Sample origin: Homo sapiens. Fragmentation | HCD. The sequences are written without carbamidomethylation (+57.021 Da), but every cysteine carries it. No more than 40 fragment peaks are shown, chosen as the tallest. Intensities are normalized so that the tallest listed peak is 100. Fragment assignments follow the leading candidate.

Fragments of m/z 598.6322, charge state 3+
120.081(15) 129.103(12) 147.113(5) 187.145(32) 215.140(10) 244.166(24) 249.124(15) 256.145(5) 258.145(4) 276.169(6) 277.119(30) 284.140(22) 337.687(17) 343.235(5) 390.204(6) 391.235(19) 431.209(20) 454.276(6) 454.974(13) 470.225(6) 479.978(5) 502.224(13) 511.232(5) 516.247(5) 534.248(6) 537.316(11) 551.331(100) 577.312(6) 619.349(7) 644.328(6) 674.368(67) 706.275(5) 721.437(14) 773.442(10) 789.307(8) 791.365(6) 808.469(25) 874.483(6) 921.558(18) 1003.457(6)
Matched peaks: 147.113 = y1 +K, 244.166 = y2 +P, 391.235 = y3 +F, 577.312 = y4 +W, 674.368 = y5 +P, 337.687 = y5++, 773.442 = y6 +V, 874.483 = y7 +T, 215.140 = b2 +TL, 343.235 = b3 +K, 644.328 = b6 +EDG, 791.365 = b7 +M[Oxidation], 511.232 = b9++ +ET, 129.103 = y1-H2O, 502.224 = b9-H2O++, 187.145 = a2, 256.145 = int. PW-CO, 258.145 = int. KE, 284.140 = int. PW, 431.209 = int. PWF, 120.081 = imm F
Sequences that fit:
1) TLKEDGM[Oxidation]ETVPWFPK - high, 99%
Mods: oxidation on M7; Theoretical neutral mass: 1792.8706 Da; Matched intensity: 51%; Neutral mass: 1792.875 Da; Order taken from the database: T1-L2, E4-G6